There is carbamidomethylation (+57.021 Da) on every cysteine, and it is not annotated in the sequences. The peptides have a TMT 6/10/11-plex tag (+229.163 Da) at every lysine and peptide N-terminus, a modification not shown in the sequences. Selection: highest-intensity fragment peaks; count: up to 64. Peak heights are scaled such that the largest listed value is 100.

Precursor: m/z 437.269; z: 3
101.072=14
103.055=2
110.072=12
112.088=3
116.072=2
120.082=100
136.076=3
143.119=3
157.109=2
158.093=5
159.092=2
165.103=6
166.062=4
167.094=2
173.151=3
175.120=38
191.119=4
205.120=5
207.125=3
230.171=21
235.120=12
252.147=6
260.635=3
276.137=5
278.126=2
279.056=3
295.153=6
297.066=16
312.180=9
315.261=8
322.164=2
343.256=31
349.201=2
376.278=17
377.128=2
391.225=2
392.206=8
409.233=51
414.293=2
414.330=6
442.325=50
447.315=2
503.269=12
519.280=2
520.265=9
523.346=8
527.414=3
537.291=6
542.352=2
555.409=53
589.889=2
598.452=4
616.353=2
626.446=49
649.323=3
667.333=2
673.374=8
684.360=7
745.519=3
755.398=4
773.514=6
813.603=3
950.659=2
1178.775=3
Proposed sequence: LVLAFQPHR (prob. 99%)
Monoisotopic mass: 1308.7869 Da
Intensity explained: 80%
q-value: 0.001
Protein: UDP-N-acetylmuramate--L-alanine ligase (murC, Q0K6M5)
Position in protein: 362-370
Species: Cupriavidus necator
Precursor neutral mass: 1308.785 Da
Stretches of unproven order: none
Assigned peaks:
101.072=14 = immonium Q
103.055=2 = n/a
110.072=12 = immonium H
112.088=3 = immonium R-NH3
116.072=2 = n/a
120.082=100 = immonium F
136.076=3 = n/a
143.119=3 = n/a
157.109=2 = y1-H2O
158.093=5 = y1-NH3
159.092=2 = n/a
165.103=6 = n/a
166.062=4 = n/a
167.094=2 = n/a
173.151=3 = n/a
175.120=38 = y1
191.119=4 = n/a
205.120=5 = y3^2
207.125=3 = internal PH-CO
230.171=21 = intact tag
235.120=12 = internal PH
252.147=6 = n/a
260.635=3 = y4-NH3^2
276.137=5 = internal FQ
278.126=2 = n/a
279.056=3 = n/a
295.153=6 = y2-NH3
297.066=16 = n/a
312.180=9 = y2
315.261=8 = a1
322.164=2 = n/a
343.256=31 = b1
349.201=2 = n/a
376.278=17 = n/a
377.128=2 = n/a
391.225=2 = n/a
392.206=8 = y3-NH3
409.233=51 = y3
414.293=2 = n/a
414.330=6 = a2
442.325=50 = b2
447.315=2 = n/a
503.269=12 = n/a
519.280=2 = y4-H2O
520.265=9 = y4-NH3
523.346=8 = n/a
527.414=3 = a3
537.291=6 = y4
542.352=2 = n/a
555.409=53 = b3
589.889=2 = n/a
598.452=4 = a4
616.353=2 = n/a
626.446=49 = b4
649.323=3 = n/a
667.333=2 = y5-NH3
673.374=8 = n/a
684.360=7 = y5
745.519=3 = a5
755.398=4 = y6
773.514=6 = b5
813.603=3 = n/a
950.659=2 = n/a
1178.775=3 = n/a

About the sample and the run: The origin of the sample is Cupriavidus necator H16. Cleaved with trypsin. The data come from Q Exactive. Where isotope peaks gave a fragment's charge, it was converted to its singly charged m/z.